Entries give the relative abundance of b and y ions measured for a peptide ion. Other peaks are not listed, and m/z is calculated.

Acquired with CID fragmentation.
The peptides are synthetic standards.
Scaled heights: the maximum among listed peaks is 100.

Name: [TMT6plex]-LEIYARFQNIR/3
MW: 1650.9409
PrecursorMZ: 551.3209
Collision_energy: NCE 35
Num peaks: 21
175.119 9 y1
288.203 2 y2
339.190 1 y5(2+)
343.254 6 b1
402.246 6 y3
417.241 1 y6(2+)
452.759 3 y7(2+)
472.297 33 b2
488.295 21 b6(2+)
530.305 15 y4
534.291 5 y8(2+)
561.829 2 b7(2+)
585.381 24 b3
590.833 56 y9(2+)
625.858 19 b8(2+)
655.354 16 y10(2+)
677.373 24 y5
682.880 52 b9(2+)
739.422 44 b10(2+)
748.444 100 b4
819.481 6 b5

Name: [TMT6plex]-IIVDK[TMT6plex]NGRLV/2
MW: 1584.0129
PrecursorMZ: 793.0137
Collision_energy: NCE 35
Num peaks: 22
343.254 25 b1
444.293 3 y4
456.338 19 b2
458.301 35 y6(2+)
514.349 1 b5(2+)
515.814 3 y7(2+)
555.407 9 b3
558.336 5 y5
565.348 2 y8(2+)
571.371 5 b6(2+)
599.882 2 b7(2+)
621.890 6 y9(2+)
670.434 91 b4
677.932 61 b8(2+)
734.474 42 b9(2+)
915.594 100 y6
1027.692 4 b5
1030.621 18 y7
1129.689 21 y8
1141.734 4 b6
1198.756 2 b7
1242.773 29 y9

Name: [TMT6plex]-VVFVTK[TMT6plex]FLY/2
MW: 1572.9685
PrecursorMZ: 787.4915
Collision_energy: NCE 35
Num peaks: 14
329.239 23 b1
400.249 3 y4(2+)
428.307 19 b2
566.878 40 b6(2+)
575.375 18 b3
640.413 84 b7(2+)
674.444 18 b4
696.955 100 b8(2+)
775.492 5 b5
799.492 7 y4
900.539 22 y5
999.608 15 y6
1146.676 30 y7
1245.745 32 y8

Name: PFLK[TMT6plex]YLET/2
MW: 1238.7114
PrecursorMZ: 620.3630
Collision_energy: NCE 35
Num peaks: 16
245.128 4 b2
249.108 4 y2
358.213 21 b3
362.192 1 y3
439.771 17 b5(2+)
441.760 2 y5(2+)
496.313 36 b6(2+)
498.302 2 y6(2+)
525.255 3 y4
560.834 100 b7(2+)
571.837 9 y7(2+)
715.470 16 b4
878.534 8 b5
882.513 5 y5
991.618 8 b6
995.597 7 y6